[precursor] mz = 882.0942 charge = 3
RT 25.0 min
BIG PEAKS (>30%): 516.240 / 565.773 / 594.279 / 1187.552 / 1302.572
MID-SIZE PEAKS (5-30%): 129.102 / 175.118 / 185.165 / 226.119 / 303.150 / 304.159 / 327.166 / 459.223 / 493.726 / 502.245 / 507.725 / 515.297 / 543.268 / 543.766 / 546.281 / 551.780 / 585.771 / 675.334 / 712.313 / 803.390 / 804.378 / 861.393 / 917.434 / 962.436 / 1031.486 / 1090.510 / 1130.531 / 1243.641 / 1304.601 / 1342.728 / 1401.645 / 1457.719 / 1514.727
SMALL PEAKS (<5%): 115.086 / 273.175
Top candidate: C(+71.04)KIVGGCANNVLVDPQTGEELEER, probability 75%
Ions assigned: y1 (175.118), internal PQ (226.119), b2 (303.150), y2 (304.159), internal PQT (327.166), b9++ (459.223), b10-NH3++ (507.725), b4 (515.297), b10++ (516.240), y4 (546.281), b11++ (565.773), y10-NH3++ (585.771), y10++ (594.279), y5 (675.334), b8 (803.390), y6 (804.378), y7 (861.393), b9 (917.434), y8 (962.436), b10 (1031.486), y9 (1090.510), b11 (1130.531), y10 (1187.552), b12 (1243.641), y11 (1302.572), y12 (1401.645), b14 (1457.719), y13 (1514.727)

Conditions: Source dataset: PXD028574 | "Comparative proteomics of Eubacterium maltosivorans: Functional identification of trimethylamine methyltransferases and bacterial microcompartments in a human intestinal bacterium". The sample is from Eubacterium maltosivorans. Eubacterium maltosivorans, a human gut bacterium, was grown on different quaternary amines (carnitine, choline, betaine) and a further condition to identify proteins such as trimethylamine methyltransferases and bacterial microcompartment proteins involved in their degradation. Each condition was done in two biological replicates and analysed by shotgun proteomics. Recorded for this sample: material: cells; medium: basal medium with 2.5 g/L peptone and 2.5 g/L yeast extract; treatment: carnitine; dose: 20 mM; time: late exponential phase. Cleaved with trypsin. For these measurements the instrument was Orbitrap Exploris 480 and fragmentation was done by HCD.